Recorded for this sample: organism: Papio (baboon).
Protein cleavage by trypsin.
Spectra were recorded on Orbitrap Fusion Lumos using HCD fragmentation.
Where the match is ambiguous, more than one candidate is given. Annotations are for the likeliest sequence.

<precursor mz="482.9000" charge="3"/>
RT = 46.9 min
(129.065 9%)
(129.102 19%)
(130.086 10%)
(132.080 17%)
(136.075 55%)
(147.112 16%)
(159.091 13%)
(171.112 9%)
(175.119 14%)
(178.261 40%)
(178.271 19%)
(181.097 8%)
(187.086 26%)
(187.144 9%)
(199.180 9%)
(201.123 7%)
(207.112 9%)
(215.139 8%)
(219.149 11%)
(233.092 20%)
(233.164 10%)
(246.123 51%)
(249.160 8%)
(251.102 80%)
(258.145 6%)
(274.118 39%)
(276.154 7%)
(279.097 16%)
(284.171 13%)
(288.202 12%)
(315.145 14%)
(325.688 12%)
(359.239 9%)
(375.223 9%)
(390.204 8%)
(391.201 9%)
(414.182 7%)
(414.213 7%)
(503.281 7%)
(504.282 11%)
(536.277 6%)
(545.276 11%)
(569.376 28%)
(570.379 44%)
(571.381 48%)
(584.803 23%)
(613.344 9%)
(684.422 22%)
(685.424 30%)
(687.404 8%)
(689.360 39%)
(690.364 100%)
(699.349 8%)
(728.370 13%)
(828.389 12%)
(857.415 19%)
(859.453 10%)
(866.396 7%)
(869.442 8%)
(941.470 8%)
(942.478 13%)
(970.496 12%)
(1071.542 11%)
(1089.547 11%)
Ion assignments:
- y1, 147.112
- y4, 613.344
- y5, 728.370
- y6, 857.415
- y7, 970.496
- y8, 1071.542
- y8++, 536.277
- y9++, 584.803
- y9+++, 390.204
- b2, 279.097
- y1-H2O, 129.102
- y1-NH3, 130.086
- a2, 251.102
- imm. Y, 136.075
What it could be:
1) YDPTIEDFYRK, secure
Modifications: none
Chemical formula: C67H95N15O21
Theoretical neutral mass: 1445.6827 Da
Precursor error: -3.1 ppm
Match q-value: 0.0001
Residues whose order the peaks leave open: Y1-D2, F8-R10